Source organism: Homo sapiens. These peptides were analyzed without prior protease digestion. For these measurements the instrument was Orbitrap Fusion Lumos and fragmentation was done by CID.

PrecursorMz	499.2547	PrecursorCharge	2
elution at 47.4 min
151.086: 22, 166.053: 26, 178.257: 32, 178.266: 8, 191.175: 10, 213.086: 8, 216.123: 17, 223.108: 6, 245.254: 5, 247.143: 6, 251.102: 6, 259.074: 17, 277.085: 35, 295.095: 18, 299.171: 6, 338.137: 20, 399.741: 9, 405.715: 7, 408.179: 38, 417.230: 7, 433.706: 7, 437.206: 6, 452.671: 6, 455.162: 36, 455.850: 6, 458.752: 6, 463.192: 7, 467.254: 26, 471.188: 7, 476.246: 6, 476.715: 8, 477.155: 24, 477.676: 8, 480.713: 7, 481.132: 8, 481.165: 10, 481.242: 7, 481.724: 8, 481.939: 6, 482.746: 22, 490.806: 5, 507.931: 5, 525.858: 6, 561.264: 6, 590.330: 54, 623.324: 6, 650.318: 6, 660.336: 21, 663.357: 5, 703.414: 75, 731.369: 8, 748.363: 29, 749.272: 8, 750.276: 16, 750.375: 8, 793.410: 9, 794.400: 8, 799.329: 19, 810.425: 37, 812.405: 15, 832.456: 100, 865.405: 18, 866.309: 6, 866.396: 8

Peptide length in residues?
Length: 8 residues.

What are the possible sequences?
1. LPHEILEM[Oxidation] (very likely)
2. NYAKLIEM[Oxidation] (long shot)
Another sequence also explains some of the peaks.

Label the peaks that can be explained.
166.053 [y1] | 277.085 [y2-H2O] | 295.095 [y2] | 408.179 [y3] | 433.706 [y7-H2O²⁺] | 467.254 [precursor-CH4SO²⁺] | 590.330 [b5] | 703.414 [b6] | 832.456 [b7]

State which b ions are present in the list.
b5, b6 and b7.

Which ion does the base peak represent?
Identity of m/z 832.456: b7 - the first 7 residues (LPHEILE), charge 1+.

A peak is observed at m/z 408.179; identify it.
m/z: 408.179 | Ion: y3 | Description: the last 3 residues (LEM), charge 1+